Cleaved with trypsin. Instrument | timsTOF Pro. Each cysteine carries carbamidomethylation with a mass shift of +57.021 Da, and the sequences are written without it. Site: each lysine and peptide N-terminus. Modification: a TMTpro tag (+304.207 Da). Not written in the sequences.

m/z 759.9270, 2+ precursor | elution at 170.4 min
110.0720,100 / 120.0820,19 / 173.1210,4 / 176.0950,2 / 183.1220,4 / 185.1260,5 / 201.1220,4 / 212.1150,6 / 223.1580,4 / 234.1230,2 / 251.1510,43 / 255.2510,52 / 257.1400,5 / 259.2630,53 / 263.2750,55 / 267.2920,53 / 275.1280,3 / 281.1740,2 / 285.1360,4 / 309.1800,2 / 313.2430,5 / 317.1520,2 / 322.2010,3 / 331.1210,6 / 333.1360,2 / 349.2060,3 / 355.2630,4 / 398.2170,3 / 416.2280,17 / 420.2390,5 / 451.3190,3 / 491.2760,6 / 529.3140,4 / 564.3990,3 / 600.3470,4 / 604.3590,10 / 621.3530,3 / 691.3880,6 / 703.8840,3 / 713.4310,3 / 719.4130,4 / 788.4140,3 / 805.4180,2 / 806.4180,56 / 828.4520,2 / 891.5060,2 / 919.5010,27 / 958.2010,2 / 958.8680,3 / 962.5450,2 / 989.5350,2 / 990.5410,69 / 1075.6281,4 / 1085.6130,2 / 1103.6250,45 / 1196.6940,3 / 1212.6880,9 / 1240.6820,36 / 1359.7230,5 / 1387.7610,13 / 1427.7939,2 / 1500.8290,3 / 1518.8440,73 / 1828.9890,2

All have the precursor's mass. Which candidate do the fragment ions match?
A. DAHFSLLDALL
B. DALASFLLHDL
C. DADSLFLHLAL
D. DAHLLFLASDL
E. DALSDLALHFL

Choice E (DALSDLALHFL). b and y ions that find a matching peak: 4 for A, 4 for B, 5 for C, 4 for D and 15 for E.

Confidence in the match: 99%
Annotation: Imm-H = 110.0720, precursor = 1518.8440, b7 = 990.5410, b5 = 806.4180, b8 = 1103.6250, int(LH) = 251.1510, b9 = 1240.6820, b6 = 919.5010, Imm-F = 120.0820, y3 = 416.2280, b10 = 1387.7610, b3 = 604.3590, a9 = 1212.6880, b2 = 491.2760, b4 = 691.3880, b1 = 420.2390, int(AL) = 185.1260, int(LS) = 201.1220, y4 = 529.3140, y5 = 600.3470, a8 = 1075.6281, b5-18 = 788.4140, y3-18 = 398.2170, y6 = 713.4310, b8-18 = 1085.6130, a6 = 891.5060, a7 = 962.5450, y7 = 828.4520